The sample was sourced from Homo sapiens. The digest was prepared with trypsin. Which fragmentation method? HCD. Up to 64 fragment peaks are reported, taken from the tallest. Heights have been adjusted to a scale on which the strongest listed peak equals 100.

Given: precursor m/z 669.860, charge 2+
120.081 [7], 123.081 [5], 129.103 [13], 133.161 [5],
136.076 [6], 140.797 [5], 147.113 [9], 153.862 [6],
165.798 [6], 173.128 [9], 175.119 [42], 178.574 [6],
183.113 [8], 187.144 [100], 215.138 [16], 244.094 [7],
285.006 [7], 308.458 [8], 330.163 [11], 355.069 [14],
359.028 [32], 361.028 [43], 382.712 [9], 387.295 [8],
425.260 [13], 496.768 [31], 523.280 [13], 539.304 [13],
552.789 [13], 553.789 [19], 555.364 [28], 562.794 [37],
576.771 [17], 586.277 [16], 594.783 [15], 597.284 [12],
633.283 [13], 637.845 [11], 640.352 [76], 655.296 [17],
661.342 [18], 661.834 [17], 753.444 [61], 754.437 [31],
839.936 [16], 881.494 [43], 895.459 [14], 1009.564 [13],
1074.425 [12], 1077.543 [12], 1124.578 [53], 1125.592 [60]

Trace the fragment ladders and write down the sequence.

The precursor m/z of 669.860 at charge 2+ translates to a neutral mass of 1337.705 Da.

y ions: C-terminus first, starting mass water plus a proton (19.018):
y1 175.119: +156.101 = R
y3 425.260: +250.141 = a gap, perhaps H + L/I
y4 539.304: +114.044 = N
y5 640.352: +101.048 = T
y6 753.444: +113.092 = L/I
y7 881.494: +128.050 = Q
y8 1009.564: +128.070 = Q
y9 1124.578: +115.014 = perhaps D
Whole peptide (MH+) minus the last y ion: 214.13 = a gap, perhaps L/I + T

b ladder, starting at 1.007 for a proton, read from the N-terminus:
b2 215.138: +214.131 = a gap, perhaps L/I + T
b3 330.163: +115.025 = perhaps D
b5 586.277: +256.114 = perhaps Q + Q

These singly charged ions give only part of the sequence: (214.131 Da)(115.025 Da)QQLTN(250.141 Da)R. L is written for L/I.

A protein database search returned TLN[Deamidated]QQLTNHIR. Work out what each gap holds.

214.131: TL, 214.132 by calculation
115.025: N[Deamidated], 115.027 by calculation
250.141: HI, 250.143 by calculation
Total: 1337.705 Da calculated, 1337.705 Da from the precursor.

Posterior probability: 98%
Fragment assignments: y1 +R 175.12, y3 +HI 425.26, y4 +N 539.30, y5 +T 640.35, y6 +L 753.44, y7 +Q 881.49, y8 +Q 1009.56, y9 +N[Deamidated] 1124.58, y9²⁺ 562.79, b2 +TL 215.14, b3 +N[Deamidated] 330.16, b5 +QQ 586.28, y8-NH3²⁺ 496.77, y9-H2O²⁺ 553.79, a2 187.14, p-NH3²⁺ 661.34, N[Deamidated]Q internal 244.09